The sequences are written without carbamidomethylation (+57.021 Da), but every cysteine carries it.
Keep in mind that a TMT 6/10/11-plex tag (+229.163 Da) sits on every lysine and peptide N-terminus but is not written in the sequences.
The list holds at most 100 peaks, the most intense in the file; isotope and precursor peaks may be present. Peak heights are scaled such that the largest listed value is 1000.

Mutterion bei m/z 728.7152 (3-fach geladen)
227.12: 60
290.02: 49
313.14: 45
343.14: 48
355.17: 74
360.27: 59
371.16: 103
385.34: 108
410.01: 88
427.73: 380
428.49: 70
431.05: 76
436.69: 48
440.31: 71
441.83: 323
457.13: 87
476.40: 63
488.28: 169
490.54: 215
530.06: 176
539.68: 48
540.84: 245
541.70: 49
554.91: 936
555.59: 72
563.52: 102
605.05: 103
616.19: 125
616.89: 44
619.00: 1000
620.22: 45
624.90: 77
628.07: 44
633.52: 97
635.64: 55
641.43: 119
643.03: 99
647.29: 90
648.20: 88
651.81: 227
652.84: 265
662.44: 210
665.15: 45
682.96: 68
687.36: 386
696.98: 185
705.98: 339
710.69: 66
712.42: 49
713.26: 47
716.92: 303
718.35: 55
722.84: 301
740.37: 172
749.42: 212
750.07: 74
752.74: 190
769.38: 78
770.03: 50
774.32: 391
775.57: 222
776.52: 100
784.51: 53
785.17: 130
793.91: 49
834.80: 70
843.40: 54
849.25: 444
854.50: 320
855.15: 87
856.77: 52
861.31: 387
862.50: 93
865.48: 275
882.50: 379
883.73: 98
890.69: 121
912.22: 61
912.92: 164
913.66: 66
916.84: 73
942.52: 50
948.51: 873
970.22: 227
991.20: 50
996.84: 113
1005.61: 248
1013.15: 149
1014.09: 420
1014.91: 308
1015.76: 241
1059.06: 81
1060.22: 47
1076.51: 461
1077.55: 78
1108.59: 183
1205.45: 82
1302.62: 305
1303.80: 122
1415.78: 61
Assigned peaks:
360.27	y(3)
488.28	y(4)
616.19	y(5)
687.36	y(6)
774.32	y(7)
861.31	y(8)
948.51	y(9)
1076.51	y(10)
1205.45	y(11)
1302.62	y(12)
651.81	y(12)++
1415.78	y(13)
942.52	y(17)++
641.43	b(4)
769.38	b(5)
385.34	b(5)++
882.50	b(6)
441.83	b(6)++
490.54	b(7)++
1108.59	b(8)
554.91	b(8)++
619.00	b(9)++
662.44	b(10)++
705.98	b(11)++
749.42	b(12)++
785.17	b(13)++
849.25	b(14)++
912.92	b(15)++
970.22	b(16)++
1005.61	b(17)++
343.14	y(3)-NH3
843.40	y(8)-H2O
643.03	y(12)-H2O++
440.31	b(2)-NH3
865.48	b(6)-NH3
696.98	b(11)-H2O++
740.37	b(12)-H2O++
854.50	a(6)
722.84	precursor-H2O+++
862.50	y(8) M+1
1077.55	y(10) M+1
1303.80	y(12) M+1
Possible identities:
1. ARPSQLPEQSSSAQQNAR (confidence 99%)
Mass error: -0.4 ppm; Bond coverage: 15 of 17; Protein's organism: Mus musculus; Order taken from the database: R2-S4

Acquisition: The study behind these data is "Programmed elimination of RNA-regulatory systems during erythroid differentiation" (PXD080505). Species in the dataset: Homo sapiens and Mus musculus. The protease used was trypsin. MS/MS fragmentation: CID. MS2 resolution: low (0.5 m/z tolerance).